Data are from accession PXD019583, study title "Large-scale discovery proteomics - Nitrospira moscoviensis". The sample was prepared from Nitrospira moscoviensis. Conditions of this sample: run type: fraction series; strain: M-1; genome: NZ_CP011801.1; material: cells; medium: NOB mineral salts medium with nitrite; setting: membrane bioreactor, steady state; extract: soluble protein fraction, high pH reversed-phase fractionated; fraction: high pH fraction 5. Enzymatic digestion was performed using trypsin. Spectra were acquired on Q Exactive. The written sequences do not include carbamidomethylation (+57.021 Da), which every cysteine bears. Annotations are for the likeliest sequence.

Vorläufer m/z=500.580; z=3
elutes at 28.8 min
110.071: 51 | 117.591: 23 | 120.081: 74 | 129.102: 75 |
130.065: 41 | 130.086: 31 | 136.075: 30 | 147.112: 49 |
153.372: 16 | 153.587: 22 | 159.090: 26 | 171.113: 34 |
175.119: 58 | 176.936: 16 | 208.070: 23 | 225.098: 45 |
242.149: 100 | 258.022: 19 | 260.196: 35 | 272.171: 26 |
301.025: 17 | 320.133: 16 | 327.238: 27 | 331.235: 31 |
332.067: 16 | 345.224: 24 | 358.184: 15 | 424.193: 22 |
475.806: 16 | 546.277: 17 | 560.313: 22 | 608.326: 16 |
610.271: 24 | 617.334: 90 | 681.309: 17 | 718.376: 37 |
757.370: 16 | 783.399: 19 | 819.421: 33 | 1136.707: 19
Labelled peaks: 175.119 is y1 +R | 345.224 is y3 +GL | 560.313 is y5 +SQ | 617.334 is y6 +G | 718.376 is y7 +T | 225.098 is b2 +SH | 424.193 is b5 +GAA | 610.271 is b6 +W | 681.309 is b7 +A | 110.071 is immonium H | 159.090 is immonium W
Top hit: SHGAAWATTGSQGLR (prob. 99%)
PTMs: none | Formula: C63H98N22O21 | Bonds covered: 9 of 14 | Source protein: UDP-N-acetylmuramate--L-alanine ligase (murC, A0A0K2G878) | Species: Nitrospira moscoviensis | Order not fixed by the main ion series: S1-H2, G3-A5, S11-Q12, G13-L14